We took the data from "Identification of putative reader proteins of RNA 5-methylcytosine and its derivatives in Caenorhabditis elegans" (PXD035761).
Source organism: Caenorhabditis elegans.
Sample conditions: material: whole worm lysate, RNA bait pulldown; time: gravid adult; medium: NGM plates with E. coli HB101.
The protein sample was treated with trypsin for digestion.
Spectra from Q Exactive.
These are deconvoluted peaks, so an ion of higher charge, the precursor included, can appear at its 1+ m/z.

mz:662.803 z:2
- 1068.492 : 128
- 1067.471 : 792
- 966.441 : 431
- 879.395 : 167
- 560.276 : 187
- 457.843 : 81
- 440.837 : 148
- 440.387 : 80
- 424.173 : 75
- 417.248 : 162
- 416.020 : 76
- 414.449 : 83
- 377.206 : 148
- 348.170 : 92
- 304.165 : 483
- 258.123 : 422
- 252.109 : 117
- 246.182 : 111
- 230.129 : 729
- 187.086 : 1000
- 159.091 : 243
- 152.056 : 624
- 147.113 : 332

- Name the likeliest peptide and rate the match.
  AWTSGQWMTEK
Assignment confidence: 0.99

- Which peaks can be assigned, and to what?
  147.11 y1
159.09 Imm-W
230.13 a2
258.12 b2
377.21 y3
879.40 y7
966.44 y8
1067.47 y9

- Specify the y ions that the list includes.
  y1, y3, y7, y8 and y9.

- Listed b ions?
  b2.